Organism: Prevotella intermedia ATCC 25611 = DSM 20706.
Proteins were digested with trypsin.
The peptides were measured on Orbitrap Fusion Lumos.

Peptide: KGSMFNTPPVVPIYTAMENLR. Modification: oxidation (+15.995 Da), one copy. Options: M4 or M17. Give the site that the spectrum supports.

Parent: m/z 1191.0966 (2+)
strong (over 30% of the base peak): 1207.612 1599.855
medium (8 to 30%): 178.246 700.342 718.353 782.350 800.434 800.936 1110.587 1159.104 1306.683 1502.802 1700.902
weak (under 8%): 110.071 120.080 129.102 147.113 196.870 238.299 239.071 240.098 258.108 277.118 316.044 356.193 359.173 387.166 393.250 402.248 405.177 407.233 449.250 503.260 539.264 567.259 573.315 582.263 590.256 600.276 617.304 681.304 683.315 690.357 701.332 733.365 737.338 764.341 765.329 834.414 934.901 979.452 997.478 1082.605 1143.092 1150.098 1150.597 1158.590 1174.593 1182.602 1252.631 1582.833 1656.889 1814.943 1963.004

The modification is placed on M4, which gives KGSM(ox)FNTPPVVPIYTAMENLR. Placement on M4 fits y10 at 1207.612, y13 at 1502.802 and y14 at 1599.855; placement on M17 does not.

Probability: 0.90
Fragment matches: 402.248 (y3), 733.365 (y6), 834.414 (y7), 997.478 (y8), 1207.612 (y10), 1306.683 (y11), 1502.802 (y13), 1599.855 (y14), 800.434 (y14++), 1700.902 (y15), 1814.943 (y16), 567.259 (b5), 681.304 (b6), 782.350 (b7), 1174.593 (b11), 1582.833 (y14-NH3), 356.193 (b4-CH4SO), 503.260 (b5-CH4SO), 617.304 (b6-CH4SO), 718.353 (b7-CH4SO), 764.341 (b7-H2O), 765.329 (b7-NH3), 539.264 (a5), 1159.104 (p-CH4SO++), 393.250 (int. PPVV), 120.080 (immonium F), 800.936 (y14++ iso1)